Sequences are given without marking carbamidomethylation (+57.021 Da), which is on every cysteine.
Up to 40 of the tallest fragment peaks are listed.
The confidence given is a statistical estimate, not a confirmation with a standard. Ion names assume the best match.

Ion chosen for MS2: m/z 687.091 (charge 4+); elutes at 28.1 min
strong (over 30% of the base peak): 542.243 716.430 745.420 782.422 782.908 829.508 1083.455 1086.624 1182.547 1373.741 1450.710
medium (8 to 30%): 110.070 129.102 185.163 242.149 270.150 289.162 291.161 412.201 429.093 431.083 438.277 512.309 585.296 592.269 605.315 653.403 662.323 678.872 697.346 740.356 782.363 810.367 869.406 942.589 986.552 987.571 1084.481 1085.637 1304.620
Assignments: y12++ (697.346), y13+ (1450.710), b6+ (810.367), b9+ (1083.455), b9++ (542.243), b10+ (1182.547), y1-H2O+ (129.102), y11-H2O+ (1304.620), int IGA (242.149)
Possible peptides: {"VFRDYESGEVIGALEFGSREELDK": "tentative"}
Neutral mass: 2744.335 Da

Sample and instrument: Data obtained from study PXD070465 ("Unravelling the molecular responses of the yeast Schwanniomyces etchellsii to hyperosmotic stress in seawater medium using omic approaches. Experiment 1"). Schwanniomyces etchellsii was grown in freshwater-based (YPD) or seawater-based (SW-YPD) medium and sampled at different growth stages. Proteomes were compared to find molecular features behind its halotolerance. The sample: organism: Schwanniomyces etchellsii; strain: CECT 11406; material: yeast cells. The protease here was trypsin. Recorded on TripleTOF 6600+.